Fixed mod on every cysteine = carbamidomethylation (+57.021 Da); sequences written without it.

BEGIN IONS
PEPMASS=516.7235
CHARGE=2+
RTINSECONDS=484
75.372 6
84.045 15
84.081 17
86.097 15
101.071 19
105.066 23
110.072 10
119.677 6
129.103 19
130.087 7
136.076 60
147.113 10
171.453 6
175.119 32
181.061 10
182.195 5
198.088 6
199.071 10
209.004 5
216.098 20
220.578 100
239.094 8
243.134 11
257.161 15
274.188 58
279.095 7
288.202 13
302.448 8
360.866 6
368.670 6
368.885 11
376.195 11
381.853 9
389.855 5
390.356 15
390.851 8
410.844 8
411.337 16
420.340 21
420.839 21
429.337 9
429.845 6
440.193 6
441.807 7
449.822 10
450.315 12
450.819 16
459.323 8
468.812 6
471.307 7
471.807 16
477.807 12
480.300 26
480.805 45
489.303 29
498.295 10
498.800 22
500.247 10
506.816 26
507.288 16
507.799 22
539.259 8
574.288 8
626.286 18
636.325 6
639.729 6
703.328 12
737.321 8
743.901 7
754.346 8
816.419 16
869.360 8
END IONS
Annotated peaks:
* 84.045 = imm Q-NH3
* 101.071 = imm Q
* 136.076 = imm Y
* 175.119 = y1
* 279.095 = b2
* 368.670 = y7-H2O++
* 376.195 = y4
* 539.259 = y5
* 626.286 = y6
* 737.321 = y7-NH3
* 754.346 = y7
* 869.360 = y8
Matches:
1. YDQSYGGSR (99%)
Modifications: none; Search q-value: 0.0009; Organism: Saccharomyces cerevisiae; Neutral mass: 1031.432 Da

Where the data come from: Taxonomy: Saccharomyces cerevisiae. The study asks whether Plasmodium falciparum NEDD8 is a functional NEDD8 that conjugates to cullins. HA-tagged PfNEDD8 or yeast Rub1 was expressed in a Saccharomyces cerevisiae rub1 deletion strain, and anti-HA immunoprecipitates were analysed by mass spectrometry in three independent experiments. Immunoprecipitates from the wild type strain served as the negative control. Sample details: strain: BY4741; material: anti-HA immunoprecipitate of cell lysate; genotype: rub1 deletion expressing HA-tagged P. falciparum NEDD8; treatment: anti-HA immunoprecipitation; medium: YPD; extract: in-gel tryptic digest. Digestion was done with trypsin. Acquisition details: instrument Q Exactive HF, fragmentation HCD.